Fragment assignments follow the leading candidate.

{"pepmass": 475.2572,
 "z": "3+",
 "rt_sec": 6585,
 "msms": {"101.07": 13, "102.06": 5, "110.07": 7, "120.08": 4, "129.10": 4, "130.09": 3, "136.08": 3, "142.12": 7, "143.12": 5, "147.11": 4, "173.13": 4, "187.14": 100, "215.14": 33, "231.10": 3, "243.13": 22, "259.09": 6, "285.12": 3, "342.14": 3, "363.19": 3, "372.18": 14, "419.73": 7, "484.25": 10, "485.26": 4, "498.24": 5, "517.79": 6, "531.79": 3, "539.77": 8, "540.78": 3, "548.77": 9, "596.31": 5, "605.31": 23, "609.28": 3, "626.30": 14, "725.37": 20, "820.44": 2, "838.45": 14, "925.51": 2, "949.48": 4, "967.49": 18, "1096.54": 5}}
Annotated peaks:
immonium Q 101.07
immonium E 102.06
immonium H 110.07
a2 187.14
b2 215.14
EE-CO internal 231.10
LE internal 243.13
EE internal 259.09
y2 285.12
y3 342.14
y6++ 363.19
LEE internal 372.18
y7++ 419.73
y8++ 484.25
ILEE internal 485.26
y4 498.24
y9-H2O++ 539.77
y9++ 548.77
y10-H2O++ 596.31
y10++ 605.31
y5-NH3 609.28
y5 626.30
y6 725.37
y7-H2O 820.44
y7 838.45
y8-H2O 949.48
y8 967.49
y9 1096.54
Assignment: TILEELVQRGHE 99%
Mods: none | Formula: C61H102N18O21 | Explained intensity: 88% | Residues whose order the peaks leave open: T1-I2, H11-E12

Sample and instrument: Biological source: Homo sapiens. Sample conditions: method: Q Exactive, LC-MS/MS. The technique used to fragment the peptides was HCD.